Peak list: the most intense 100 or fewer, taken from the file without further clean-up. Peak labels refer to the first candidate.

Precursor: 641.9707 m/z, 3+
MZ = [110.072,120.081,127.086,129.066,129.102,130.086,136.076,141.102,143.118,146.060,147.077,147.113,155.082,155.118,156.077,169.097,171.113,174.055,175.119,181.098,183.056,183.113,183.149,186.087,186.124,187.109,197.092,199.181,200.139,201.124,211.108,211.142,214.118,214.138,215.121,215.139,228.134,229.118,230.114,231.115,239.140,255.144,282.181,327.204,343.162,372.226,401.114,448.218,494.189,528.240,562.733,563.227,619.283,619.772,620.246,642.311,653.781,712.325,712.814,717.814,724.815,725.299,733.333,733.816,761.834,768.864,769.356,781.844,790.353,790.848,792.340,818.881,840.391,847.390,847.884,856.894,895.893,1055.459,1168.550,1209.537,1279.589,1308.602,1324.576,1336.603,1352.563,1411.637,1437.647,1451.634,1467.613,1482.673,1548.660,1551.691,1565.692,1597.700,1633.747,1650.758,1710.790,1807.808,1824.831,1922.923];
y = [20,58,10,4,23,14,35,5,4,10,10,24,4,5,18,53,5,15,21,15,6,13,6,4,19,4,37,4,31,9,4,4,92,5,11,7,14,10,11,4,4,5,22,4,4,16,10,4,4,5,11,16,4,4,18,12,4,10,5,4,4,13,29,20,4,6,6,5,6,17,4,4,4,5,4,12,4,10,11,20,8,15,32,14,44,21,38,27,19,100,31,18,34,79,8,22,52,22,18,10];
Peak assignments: y2 +AG 147.08 | y10 1055.46 | y11 +L 1168.55 | y13 +NE 1411.64 | y14 +A 1482.67 | y15 +D 1597.70 | y16 +I 1710.79 | y17 +N 1824.83 | b2 +VN 214.12 | b3 +I 327.20 | b13 1451.63 | b14 +N 1565.69 | y2-H2O 129.07 | y3-H2O 228.13 | y12-H2O 1279.59 | y17-NH3 1807.81 | b2-NH3 197.09 | b14-NH3 1548.66 | a2 186.12 | internal NID 343.16 | b2 iso1 215.12
Best candidate: VNIDANELSSELQNLVAG and a calcium ion in place of two protons (+37.947 Da), position not fixed by the fragments
Posterior probability: 90%

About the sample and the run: Species listed for the study: Spodoptera frugiperda and Trichoplusia ni. Recorded for this sample: strain: Sf21; material: cells; extract: tryptic peptides, high pH reversed-phase prefractionated; method: MaxQuant Andromeda peak list, HCD FTMS. The peptides result from digestion with trypsin. Peaks come from MaxQuant's processed lists, in which most multiply charged fragments are given as 1+.